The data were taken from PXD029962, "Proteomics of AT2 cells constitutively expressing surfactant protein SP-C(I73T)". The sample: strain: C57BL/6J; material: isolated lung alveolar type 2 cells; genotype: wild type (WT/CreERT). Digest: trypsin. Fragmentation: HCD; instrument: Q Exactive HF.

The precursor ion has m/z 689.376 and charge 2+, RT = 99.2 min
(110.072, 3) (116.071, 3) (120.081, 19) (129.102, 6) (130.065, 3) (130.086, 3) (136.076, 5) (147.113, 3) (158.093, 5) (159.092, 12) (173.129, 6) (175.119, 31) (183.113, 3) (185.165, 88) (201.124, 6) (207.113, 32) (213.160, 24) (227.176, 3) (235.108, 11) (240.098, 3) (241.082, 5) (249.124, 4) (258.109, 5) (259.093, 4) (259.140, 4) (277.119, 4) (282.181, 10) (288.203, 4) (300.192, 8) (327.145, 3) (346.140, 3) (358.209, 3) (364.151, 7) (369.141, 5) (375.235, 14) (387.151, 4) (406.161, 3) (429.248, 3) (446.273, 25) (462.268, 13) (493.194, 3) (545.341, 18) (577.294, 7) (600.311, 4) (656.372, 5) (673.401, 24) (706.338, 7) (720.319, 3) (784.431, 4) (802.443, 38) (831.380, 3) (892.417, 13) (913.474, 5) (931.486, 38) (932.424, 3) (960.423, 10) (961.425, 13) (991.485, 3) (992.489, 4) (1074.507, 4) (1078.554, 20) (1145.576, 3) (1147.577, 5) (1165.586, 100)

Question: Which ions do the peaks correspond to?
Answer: y10 (1165.586) | a2 (185.165) | y7 (802.443) | y8 (931.486) | int. SF-CO (207.113) | y1 (175.119) | y4 (446.273) | y6 (673.401) | b2 (213.160) | y9 (1078.554) | imm F (120.081) | y5 (545.341) | y3 (375.235) | int. SF (235.108) | b3-H2O (282.181) | b3 (300.192) | int. SFE (364.151) | int. IS (201.124) | int. IS-CO (173.129) | int. EEQ-H2O (369.141) | y8-H2O (913.474) | y10-H2O (1147.577) | int. EE-H2O (241.082) | y6-NH3 (656.372) | int. EQ (258.109) | y1-NH3 (158.093) | int. FE (277.119) | int. EE (259.093) | int. EEQ (387.151) | y7-H2O (784.431) | int. FE-CO (249.124) | y2 (288.203) | b4-H2O (429.248) | int. IS-H2O (183.113) | int. EQ-H2O (240.098) | int. FEE (406.161) | int. SFEE (493.194) | int. SFE-H2O (346.140) | y3-NH3 (358.209)

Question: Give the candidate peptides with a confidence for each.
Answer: VISFEEQVASIR (very high)